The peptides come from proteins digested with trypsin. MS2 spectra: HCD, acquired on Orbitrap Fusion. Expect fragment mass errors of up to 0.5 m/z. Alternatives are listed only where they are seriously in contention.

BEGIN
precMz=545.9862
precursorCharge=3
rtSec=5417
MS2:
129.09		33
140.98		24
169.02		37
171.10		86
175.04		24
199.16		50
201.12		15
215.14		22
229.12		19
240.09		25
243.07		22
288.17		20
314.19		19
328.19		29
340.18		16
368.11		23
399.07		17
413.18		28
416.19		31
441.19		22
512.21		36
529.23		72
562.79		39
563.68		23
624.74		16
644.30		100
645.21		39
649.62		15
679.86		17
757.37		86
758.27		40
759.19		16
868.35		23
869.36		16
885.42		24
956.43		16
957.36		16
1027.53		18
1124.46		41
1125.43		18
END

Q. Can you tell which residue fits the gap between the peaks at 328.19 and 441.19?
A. The separation is 113.00, consistent with leucine or isoleucine (L/I) at residue mass 113.08.

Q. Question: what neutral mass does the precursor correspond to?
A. From (m/z − 1.00728) × 3 we get 1634.937 Da.

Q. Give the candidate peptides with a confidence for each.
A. VVEIAPAAQLDLQLR - confident

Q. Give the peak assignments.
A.
644.30	y5+
757.37	y6+
171.10	a2+
529.23	y4+
199.16	b2+
1124.46	y10+
758.27	y6+ iso1
645.21	y5+ iso1
562.79	y10++
512.21	b5+
416.19	y3+
328.19	b3+
413.18	a4+
175.04	y1+
885.42	y7+
441.19	b4+
288.17	y2+
1125.43	y10+ iso1
1027.53	y9+
399.07	y3-NH3+
956.43	y8+

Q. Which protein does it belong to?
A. Pyruvate carboxylase (pc.L, A0A974D4L2), residues 274 to 288.

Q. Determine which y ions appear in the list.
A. y1, y2, y3, y4, y5, y6, y7, y8, y9 and y10.

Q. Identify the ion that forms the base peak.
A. m/z 644.30 corresponds to y5+, i.e. the last 5 residues (DLQLR), charge 1+.